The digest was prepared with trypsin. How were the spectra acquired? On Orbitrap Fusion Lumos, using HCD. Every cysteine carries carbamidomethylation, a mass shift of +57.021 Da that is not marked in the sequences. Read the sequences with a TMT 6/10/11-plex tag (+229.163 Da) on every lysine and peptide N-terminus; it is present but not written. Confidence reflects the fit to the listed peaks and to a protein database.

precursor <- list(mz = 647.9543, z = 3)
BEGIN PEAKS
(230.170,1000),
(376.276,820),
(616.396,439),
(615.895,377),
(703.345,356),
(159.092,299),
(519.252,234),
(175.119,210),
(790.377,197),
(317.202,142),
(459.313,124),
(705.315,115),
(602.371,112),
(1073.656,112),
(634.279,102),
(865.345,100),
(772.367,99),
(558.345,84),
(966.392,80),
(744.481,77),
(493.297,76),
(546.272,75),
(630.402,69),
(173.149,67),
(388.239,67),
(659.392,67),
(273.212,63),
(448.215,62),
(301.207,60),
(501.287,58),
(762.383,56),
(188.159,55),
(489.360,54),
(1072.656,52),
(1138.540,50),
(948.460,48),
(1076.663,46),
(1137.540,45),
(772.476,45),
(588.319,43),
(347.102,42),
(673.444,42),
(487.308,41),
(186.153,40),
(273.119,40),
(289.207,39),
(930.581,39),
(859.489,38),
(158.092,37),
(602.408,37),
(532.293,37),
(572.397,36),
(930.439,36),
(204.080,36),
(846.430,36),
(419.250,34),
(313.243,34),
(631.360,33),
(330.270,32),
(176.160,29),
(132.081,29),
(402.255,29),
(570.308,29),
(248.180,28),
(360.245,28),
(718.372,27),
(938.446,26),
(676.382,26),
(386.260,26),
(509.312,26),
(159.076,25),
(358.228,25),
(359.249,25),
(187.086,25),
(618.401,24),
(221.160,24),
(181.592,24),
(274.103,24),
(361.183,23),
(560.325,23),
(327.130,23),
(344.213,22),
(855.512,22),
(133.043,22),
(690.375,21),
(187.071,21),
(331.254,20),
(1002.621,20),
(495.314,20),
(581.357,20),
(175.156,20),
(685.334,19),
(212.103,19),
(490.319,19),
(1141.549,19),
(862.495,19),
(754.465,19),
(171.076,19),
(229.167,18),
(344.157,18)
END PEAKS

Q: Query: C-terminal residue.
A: Residue: arginine (R).

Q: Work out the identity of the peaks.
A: y1 (175.119) | y3 (361.183) | y4 (448.215) | y5 (519.252) | y6 (634.279) | y7 (705.315) | y8 (865.345) | y9 (966.392) | b1 (317.202) | b3 (501.287) | b4 (588.319) | b5 (703.345) | b6 (790.377) | y1-NH3 (158.092) | y2-NH3 (273.119) | y3-NH3 (344.157) | b4-H2O (570.308) | b5-H2O (685.334) | b6-H2O (772.367) | a1 (289.207) | a2 (386.260) | a4 (560.325) | a6 (762.383) | int DAS (274.103) | int CAD (347.102) | imm C(cam) (133.043) | imm W (159.092) | tag ion (230.170)

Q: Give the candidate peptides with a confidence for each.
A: SPSSDSWTCADASADR - firm